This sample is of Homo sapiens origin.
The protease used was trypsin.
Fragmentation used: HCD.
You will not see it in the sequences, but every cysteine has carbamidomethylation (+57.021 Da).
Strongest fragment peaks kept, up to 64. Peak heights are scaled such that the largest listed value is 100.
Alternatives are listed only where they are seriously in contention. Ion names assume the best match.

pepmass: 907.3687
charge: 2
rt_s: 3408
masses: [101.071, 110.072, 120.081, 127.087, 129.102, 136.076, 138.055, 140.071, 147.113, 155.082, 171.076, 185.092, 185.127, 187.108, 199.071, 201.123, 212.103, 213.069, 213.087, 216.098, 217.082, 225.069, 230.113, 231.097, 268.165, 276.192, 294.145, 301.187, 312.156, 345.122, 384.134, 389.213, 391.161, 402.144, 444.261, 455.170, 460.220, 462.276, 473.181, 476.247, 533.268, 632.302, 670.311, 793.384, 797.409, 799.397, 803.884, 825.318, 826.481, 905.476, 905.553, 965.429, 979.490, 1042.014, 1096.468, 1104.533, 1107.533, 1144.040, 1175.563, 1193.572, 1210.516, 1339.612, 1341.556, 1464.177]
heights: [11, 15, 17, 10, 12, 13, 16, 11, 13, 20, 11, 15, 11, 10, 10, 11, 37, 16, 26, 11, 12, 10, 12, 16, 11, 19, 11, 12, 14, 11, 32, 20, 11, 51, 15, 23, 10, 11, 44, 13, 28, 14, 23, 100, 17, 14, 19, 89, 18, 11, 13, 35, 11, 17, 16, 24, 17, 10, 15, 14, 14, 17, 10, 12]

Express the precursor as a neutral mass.
That works out to 1812.723 Da: (m/z − 1.00728) × 2.

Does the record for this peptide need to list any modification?
Yes. Modification entry: acetylation on the N-terminus.

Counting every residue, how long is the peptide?
It has 19 residues.

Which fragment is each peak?
101.071 imm(Q), 129.102 y1-H2O, 136.076 imm(Y), 147.113 y1, 213.069 b2-H2O, 345.122 b4, 384.134 b5-H2O, 389.213 y4, 402.144 b5, 455.170 b6-H2O, 473.181 b6, 476.247 y5, 533.268 y6, 793.384 y8, 965.429 y10, 1096.468 y11, 1210.516 y12, 1341.556 y13

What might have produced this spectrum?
{"[+42.0106]-MGGGGAMNMGDPYGSGGQK": "99%"}

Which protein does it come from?
Splicing factor, proline- and glutamine-rich (SFPQ, P23246), residues 612 to 630.

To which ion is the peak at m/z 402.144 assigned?
m/z 402.144 corresponds to b5, i.e. the first 5 residues (MGGGG), charge 1+.

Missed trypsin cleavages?
Zero.

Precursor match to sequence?
Compared with the calculated m/z (907.3687), the error amounts to -0.1 ppm.